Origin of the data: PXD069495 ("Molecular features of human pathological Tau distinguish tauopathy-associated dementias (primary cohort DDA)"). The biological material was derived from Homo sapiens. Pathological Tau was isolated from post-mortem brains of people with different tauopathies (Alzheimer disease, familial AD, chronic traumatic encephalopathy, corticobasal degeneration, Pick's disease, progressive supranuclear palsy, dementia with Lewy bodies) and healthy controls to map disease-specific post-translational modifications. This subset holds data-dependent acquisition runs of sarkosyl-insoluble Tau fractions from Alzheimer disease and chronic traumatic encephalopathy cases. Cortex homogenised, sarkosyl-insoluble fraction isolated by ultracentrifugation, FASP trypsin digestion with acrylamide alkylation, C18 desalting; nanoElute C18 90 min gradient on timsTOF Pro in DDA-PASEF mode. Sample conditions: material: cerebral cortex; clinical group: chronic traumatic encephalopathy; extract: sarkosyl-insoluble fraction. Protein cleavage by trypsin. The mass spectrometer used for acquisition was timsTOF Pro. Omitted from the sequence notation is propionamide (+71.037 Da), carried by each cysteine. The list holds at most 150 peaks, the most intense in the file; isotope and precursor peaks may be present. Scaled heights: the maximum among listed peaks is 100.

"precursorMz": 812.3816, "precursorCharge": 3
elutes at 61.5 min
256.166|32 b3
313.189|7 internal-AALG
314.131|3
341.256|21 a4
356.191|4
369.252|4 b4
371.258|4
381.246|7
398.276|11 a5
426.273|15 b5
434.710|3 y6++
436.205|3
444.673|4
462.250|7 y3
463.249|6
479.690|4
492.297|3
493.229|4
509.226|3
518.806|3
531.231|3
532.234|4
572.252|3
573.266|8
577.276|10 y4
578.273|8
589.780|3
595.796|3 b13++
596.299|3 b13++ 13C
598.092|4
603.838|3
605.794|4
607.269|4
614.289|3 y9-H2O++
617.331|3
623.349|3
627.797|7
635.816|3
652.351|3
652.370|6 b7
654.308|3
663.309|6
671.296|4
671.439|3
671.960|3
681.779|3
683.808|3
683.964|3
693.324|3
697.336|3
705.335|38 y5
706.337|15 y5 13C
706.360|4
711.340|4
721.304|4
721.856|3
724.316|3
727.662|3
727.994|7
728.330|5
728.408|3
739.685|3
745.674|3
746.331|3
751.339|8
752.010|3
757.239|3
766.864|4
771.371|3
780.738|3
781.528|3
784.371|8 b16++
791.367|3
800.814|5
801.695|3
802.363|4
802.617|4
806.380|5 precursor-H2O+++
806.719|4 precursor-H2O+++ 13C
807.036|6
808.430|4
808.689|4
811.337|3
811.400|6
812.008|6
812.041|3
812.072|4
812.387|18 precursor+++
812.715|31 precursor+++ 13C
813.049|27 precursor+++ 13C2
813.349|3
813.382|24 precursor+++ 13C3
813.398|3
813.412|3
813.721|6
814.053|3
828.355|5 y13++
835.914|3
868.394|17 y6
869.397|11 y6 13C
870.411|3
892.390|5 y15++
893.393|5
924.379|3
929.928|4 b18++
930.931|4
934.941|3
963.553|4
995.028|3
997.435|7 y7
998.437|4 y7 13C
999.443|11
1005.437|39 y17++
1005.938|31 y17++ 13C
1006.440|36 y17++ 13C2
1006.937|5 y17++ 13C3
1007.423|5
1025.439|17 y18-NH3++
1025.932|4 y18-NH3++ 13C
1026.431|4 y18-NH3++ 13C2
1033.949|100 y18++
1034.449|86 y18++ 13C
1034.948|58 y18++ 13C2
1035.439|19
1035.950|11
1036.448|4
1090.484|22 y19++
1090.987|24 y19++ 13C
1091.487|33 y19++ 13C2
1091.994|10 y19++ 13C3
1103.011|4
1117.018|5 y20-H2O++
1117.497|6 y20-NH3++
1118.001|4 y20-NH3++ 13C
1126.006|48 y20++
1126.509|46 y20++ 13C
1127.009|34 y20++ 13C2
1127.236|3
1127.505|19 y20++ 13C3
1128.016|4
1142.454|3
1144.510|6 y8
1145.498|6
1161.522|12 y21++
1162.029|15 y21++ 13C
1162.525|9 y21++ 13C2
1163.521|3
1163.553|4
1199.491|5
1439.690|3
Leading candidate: LAALGPEGAHGDTTFEYQDLCR
Certainty: high
Theoretical neutral mass: 2434.1223 Da
Mass error: +0.3 ppm
Intensity explained: 72%
Bonds covered: 14 of 21
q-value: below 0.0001
Organism: Homo sapiens
Measured neutral mass: 2434.123 Da
Residues whose order the peaks leave open: P6-E7, G8-A9, H10-T13, L20-R22